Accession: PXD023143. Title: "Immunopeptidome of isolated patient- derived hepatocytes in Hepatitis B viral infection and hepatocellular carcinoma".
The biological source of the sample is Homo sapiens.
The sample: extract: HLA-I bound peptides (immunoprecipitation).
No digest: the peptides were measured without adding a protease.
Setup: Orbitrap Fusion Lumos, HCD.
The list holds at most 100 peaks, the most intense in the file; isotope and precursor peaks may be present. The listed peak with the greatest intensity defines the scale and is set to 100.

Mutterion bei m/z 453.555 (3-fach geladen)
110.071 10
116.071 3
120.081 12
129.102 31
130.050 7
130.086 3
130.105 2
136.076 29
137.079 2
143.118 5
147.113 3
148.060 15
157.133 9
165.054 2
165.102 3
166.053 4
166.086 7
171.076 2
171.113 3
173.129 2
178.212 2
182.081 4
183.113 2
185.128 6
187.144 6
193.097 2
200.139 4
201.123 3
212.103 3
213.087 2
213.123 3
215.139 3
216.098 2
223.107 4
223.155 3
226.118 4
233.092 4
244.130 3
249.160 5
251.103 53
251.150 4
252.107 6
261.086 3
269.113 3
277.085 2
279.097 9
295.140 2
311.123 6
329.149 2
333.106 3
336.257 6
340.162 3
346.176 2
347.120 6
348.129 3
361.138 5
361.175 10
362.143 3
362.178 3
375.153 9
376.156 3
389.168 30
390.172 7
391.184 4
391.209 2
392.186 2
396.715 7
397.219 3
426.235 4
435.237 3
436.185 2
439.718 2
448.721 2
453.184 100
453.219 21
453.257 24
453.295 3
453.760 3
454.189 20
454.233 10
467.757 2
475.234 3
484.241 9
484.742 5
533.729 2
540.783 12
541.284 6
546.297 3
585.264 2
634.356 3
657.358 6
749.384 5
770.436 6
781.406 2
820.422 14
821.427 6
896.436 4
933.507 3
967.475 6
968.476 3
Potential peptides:
- DYIADKKDVYE, 0.99
Mods: none; Molecular formula: C61H91N13O22; Bond coverage: 7 of 10; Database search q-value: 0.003; Species: Homo sapiens; Precursor neutral mass: 1357.643 Da; Residues the ladder does not order: D1-Y2, K6-D8
Fragment assignments:
- y1-H2O, 130.05
- Imm-Y, 136.08
- Imm-Y 13C, 137.08
- y1, 148.06
- a2, 251.10
- a2 13C, 252.11
- b2-H2O, 261.09
- b2, 279.10
- y2, 311.12
- y6^2, 391.21
- y7-H2O^2, 439.72
- y7^2, 448.72
- b8^2, 475.23
- y8^2, 484.24
- y8^2 13C, 484.74
- y9^2, 540.78
- y9^2 13C, 541.28
- y6, 781.41
- y7, 896.44
- y8, 967.48
- y8 13C, 968.48